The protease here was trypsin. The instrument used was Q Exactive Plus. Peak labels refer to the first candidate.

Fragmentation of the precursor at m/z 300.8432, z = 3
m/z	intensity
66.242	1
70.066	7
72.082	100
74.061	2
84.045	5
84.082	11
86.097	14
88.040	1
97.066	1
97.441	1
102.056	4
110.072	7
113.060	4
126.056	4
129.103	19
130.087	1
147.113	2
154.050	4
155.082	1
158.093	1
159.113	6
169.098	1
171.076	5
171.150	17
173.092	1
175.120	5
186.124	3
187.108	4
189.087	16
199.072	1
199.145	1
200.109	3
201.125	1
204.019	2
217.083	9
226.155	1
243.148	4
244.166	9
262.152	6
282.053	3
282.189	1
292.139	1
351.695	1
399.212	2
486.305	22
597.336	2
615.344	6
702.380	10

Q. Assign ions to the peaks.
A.
  147.113 y1
  74.061 y1++
  244.166 y2
  486.305 y5
  615.344 y6
  702.380 y7
  351.695 y7++
  199.145 b2
  129.103 y1-H2O
  130.087 y1-NH3
  226.155 y2-H2O
  597.336 y6-H2O
  171.150 a2
  159.113 internal VS-CO
  169.098 internal VS-H2O
  186.124 internal GK
  187.108 internal VS
  189.087 internal SE-CO
  199.072 internal SE-H2O
  217.083 internal SE
  243.148 internal GGK
  70.066 immonium P
  72.082 immonium V
  84.045 immonium E-H2O
  84.082 immonium K-NH3
  102.056 immonium E

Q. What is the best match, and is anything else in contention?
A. VVSEGGKPK 99%

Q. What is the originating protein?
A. Heat shock-related 70 kDa protein 2 (Hspa2, P17156), residues 95 to 103 (other genes whose proteins hold it: 1).

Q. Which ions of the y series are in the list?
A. y1, y2, y5, y6 and y7.

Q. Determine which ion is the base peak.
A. Ion immonium V is the peak at m/z 72.082: the immonium ion of valine.